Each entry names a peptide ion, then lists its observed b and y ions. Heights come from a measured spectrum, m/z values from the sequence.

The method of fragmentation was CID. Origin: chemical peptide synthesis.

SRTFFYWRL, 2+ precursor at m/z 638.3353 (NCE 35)
244.1404  15 [b2+] / 288.2030  5 [y2+] / 319.1765  1 [y4++] / 320.1661  1 [b5++] / 345.1881  5 [b3+] / 392.7107  1 [y5++] / 401.6978  1 [b6++] / 466.2449  1 [y6++]
474.2823  18 [y3+] / 492.2565  9 [b4+] / 494.7374  3 [b7++] / 516.7687  2 [y7++] / 572.7880  100 [b8++] / 594.8193  11 [y8++] / 639.3250  1 [b5+] / 784.4141  40 [y5+]
802.3882  63 [b6+] / 931.4825  31 [y6+] / 988.4676  38 [b7+] / 1032.5302  67 [y7+] / 1144.5687  1 [b8+]

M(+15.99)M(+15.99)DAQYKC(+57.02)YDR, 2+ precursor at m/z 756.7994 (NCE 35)
290.1459  6 [y2+] / 295.0781  14 [b2+] / 371.1711  3 [y5++] / 410.1050  48 [b3+] / 453.2092  24 [y3+] / 481.1421  14 [b4+] / 552.2505  32 [y8++] / 609.2007  26 [b5+]
613.2399  100 [y4+] / 669.7436  8 [b10++] / 683.2817  23 [y10++] / 741.3348  50 [y5+] / 772.2640  11 [b6+] / 900.3590  7 [b7+] / 904.3982  59 [y6+] / 1032.4568  28 [y7+]
1060.3896  3 [b8+] / 1103.4939  86 [y8+] / 1218.5208  22 [y9+] / 1223.4530  6 [b9+] / 1338.4800  29 [b10+]

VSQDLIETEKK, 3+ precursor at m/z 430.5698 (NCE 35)
138.1075  1 [y2++] / 147.1128  1 [y1+] / 187.1077  9 [b2+] / 253.1527  1 [y4++] / 275.2078  7 [y2+] / 315.1663  1 [b3+] / 317.6740  1 [y5++] / 374.2160  2 [y6++]
404.2504  1 [y3+] / 430.1932  1 [b4+] / 488.2715  9 [y8++] / 505.2980  3 [y4+] / 543.2773  29 [b5+] / 552.3008  83 [y9++] / 572.2982  1 [b10++] / 595.8168  100 [y10++]
634.3406  7 [y5+] / 656.3614  2 [b6+] / 747.4247  1 [y6+] / 785.4039  1 [b7+] / 860.5088  1 [y7+] / 886.4517  1 [b8+] / 975.5357  1 [y8+] / 1015.4942  1 [b9+]

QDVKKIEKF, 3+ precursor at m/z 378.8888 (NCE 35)
166.0863  42 [y1+] / 212.1155  1 [y3++] / 236.1317  8 [b4++] / 244.0928  15 [b2+] / 268.6576  37 [y4++] / 294.1812  12 [y2+] / 300.1792  9 [b5++] / 332.7050  92 [y5++]
343.1612  12 [b3+] / 356.7213  12 [b6++] / 396.7525  18 [y6++] / 421.2425  5 [b7++] / 423.2238  23 [y3+] / 446.2867  100 [y7++] / 471.2562  2 [b4+] / 485.2900  77 [b8++]
503.8002  51 [y8++] / 536.3079  42 [y4+] / 599.3511  4 [b5+] / 664.4028  7 [y5+] / 841.4778  1 [b7+]

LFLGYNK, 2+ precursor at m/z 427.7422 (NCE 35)
147.1128  1 [y1+] / 261.1557  41 [y2+] / 261.1598  41 [b2+] / 297.6659  1 [y5++] / 371.2001  1 [y6++] / 374.2438  9 [b3+] / 431.2653  1 [b4+] / 481.2405  24 [y4+]
594.3246  100 [y5+] / 594.3286  100 [b5+] / 708.3715  1 [b6+] / 741.3930  6 [y6+]

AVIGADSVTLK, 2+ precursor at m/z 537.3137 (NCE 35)
171.1128  6 [b2+] / 260.1969  2 [y2+] / 284.1969  7 [b3+] / 341.2183  4 [b4+] / 361.2445  5 [y3+] / 367.2082  1 [y7++] / 395.7189  1 [y8++] / 412.2554  6 [b5+]
452.2609  100 [y9++] / 460.3130  4 [y4+] / 501.7951  3 [y10++] / 547.3450  4 [y5+] / 614.3144  2 [b7+] / 662.3719  11 [y6+] / 713.3828  3 [b8+] / 733.4091  9 [y7+]
790.4305  39 [y8+] / 814.4305  3 [b9+] / 903.5146  30 [y9+] / 927.5146  2 [b10+]

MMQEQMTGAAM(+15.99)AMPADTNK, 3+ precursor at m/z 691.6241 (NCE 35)
261.1557  2 [y2+] / 263.0883  2 [b2+] / 323.1638  10 [y6++] / 362.2034  6 [y3+] / 388.6840  3 [y7++] / 391.1468  4 [b3+] / 424.2025  2 [y8++] / 477.2303  9 [y4+]
497.7202  12 [y9++] / 520.1894  7 [b4+] / 533.2388  14 [y10++] / 548.2675  7 [y5+] / 568.7574  7 [y11++] / 597.2681  9 [y12++] / 645.3203  100 [y6+] / 648.2480  9 [b5+]
713.3122  4 [y14++] / 776.3607  10 [y7+] / 777.3415  4 [y15++] / 779.2885  3 [b6+] / 841.8628  7 [y16++] / 847.3978  12 [y8+] / 880.3362  4 [b7+] / 905.8920  3 [y17++]
937.3576  2 [b8+] / 994.4332  9 [y9+] / 1008.3947  8 [b9+] / 1065.4703  3 [y10+] / 1079.4319  3 [b10+] / 1136.5074  4 [y11+] / 1193.5289  2 [y12+] / 1226.4673  1 [b11+]
1297.5044  1 [b12+] / 1428.5448  1 [b13+]

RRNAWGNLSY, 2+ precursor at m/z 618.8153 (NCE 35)
182.0812  8 [y1+] / 269.1132  31 [y2+] / 313.2095  18 [b2+] / 342.6881  8 [b5++] / 371.1988  12 [b6++] / 382.1973  6 [y3+] / 427.2524  14 [b3+] / 428.2202  100 [b7++]
484.7623  41 [b8++] / 496.2402  7 [y4+] / 498.2896  27 [b4+] / 528.2783  77 [b9++] / 553.2617  5 [y5+] / 684.3688  4 [b5+] / 739.3409  9 [y6+] / 741.3903  9 [b6+]
810.3781  8 [y7+] / 855.4332  8 [b7+] / 924.4210  9 [y8+] / 968.5173  3 [b8+] / 1055.5493  2 [b9+] / 1080.5221  8 [y9+]

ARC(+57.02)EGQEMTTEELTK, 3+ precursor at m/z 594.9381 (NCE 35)
181.1259  1 [y3++] / 194.5917  1 [b3++] / 228.1455  3 [b2+] / 248.1605  11 [y2+] / 259.1130  2 [b4++] / 287.6237  3 [b5++] / 310.1685  1 [y5++] / 351.6530  20 [b6++]
360.6924  5 [y6++] / 361.2445  9 [y3+] / 388.1761  2 [b3+] / 411.2162  12 [y7++] / 416.1743  44 [b7++] / 476.7364  20 [y8++] / 481.6946  92 [b8++] / 490.2871  19 [y4+]
517.2188  13 [b4+] / 532.2184  87 [b9++] / 541.2578  16 [y9++] / 574.2402  39 [b5+] / 605.2870  2 [y10++] / 619.3297  43 [y5+] / 633.7977  4 [y11++] / 647.2635  14 [b11++]
698.3190  5 [y12++] / 702.2988  36 [b6+] / 711.7849  14 [b12++] / 720.3774  68 [y6+] / 768.3268  36 [b13++] / 778.3344  30 [y13++] / 818.8507  22 [b14++] / 821.4251  100 [y7+]
831.3414  28 [b7+] / 856.3849  1 [y14++] / 952.4656  23 [y8+] / 962.3818  11 [b8+] / 1063.4296  17 [b9+] / 1081.5082  8 [y9+] / 1164.4772  1 [b10+] / 1422.5624  1 [b12+]

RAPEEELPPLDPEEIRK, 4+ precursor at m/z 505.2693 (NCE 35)
147.1128  1 [y1+] / 163.1028  1 [b3++] / 225.4659  1 [y5+++] / 227.6241  1 [b4++] / 228.1455  1 [b2+] / 273.1739  1 [y4++] / 292.1454  2 [b5++] / 296.1591  1 [y7+++]
325.1983  1 [b3+] / 337.6952  1 [y5++] / 356.6667  8 [b6++] / 386.2216  4 [y6++] / 398.5557  52 [y10+++] / 413.2087  34 [b7++] / 416.2980  1 [y3+] / 436.2504  7 [y11+++]
443.7351  1 [y7++] / 454.2408  3 [b4+] / 461.7351  3 [b8++] / 479.2646  1 [y12+++] / 500.2771  1 [y8++] / 522.2787  1 [y13+++] / 545.3406  1 [y4+] / 548.8035  5 [y9++]
565.2930  1 [y14+++] / 566.8035  1 [b10++] / 583.2834  3 [b5+] / 597.3299  100 [y10++] / 597.6439  100 [y15+++] / 621.3229  1 [y16+++] / 624.3170  1 [b11++] / 624.6548  1 [b16+++]
653.8719  8 [y11++] / 672.8433  1 [b12++] / 674.3832  1 [y5+] / 712.3260  34 [b6+] / 718.3932  4 [y12++] / 737.3646  1 [b13++] / 771.4359  1 [y6+] / 801.8859  1 [b14++]
825.4101  12 [b7+] / 847.4358  1 [y14++] / 895.9622  1 [y15++] / 922.4629  1 [b8+]

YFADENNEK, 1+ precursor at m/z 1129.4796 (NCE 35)
382.1761  1 [b3+] / 390.1983  11 [y3+] / 497.2031  8 [b4+] / 504.2412  48 [y4+] / 626.2457  7 [b5+] / 633.2839  100 [y5+] / 740.2886  13 [b6+] / 748.3108  47 [y6+]
819.3479  67 [y7+] / 854.3315  15 [b7+] / 966.4163  43 [y8+] / 983.3741  32 [b8+]

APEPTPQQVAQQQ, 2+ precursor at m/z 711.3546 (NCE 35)
275.1350  18 [y2+] / 298.1397  7 [b3+] / 395.1925  1 [b4+] / 403.1936  15 [y3+] / 474.2307  45 [y4+] / 496.2402  42 [b5+] / 573.2991  16 [y5+] / 593.2930  1 [b6+]
701.3577  22 [y6+] / 721.3515  11 [b7+] / 829.4163  1 [y7+] / 849.4101  20 [b8+] / 926.4690  55 [y8+] / 948.4785  100 [b9+] / 1019.5156  66 [b10+] / 1027.5167  2 [y9+]
1124.5695  9 [y10+] / 1147.5742  68 [b11+] / 1275.6328  37 [b12+]

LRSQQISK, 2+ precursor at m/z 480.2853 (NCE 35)
147.1128  12 [y1+] / 234.1448  42 [y2+] / 238.1474  1 [y4++] / 243.1452  2 [b4++] / 270.1924  8 [b2+] / 302.1767  11 [y5++] / 307.1745  8 [b5++] / 347.2289  12 [y3+]
357.2245  5 [b3+] / 363.7165  6 [b6++] / 407.2325  16 [b7++] / 423.7432  23 [y7++] / 475.2875  2 [y4+] / 485.2831  6 [b4+] / 603.3461  3 [y5+] / 613.3416  51 [b5+]
690.3781  19 [y6+] / 726.4257  100 [b6+] / 813.4577  56 [b7+] / 846.4792  4 [y7+]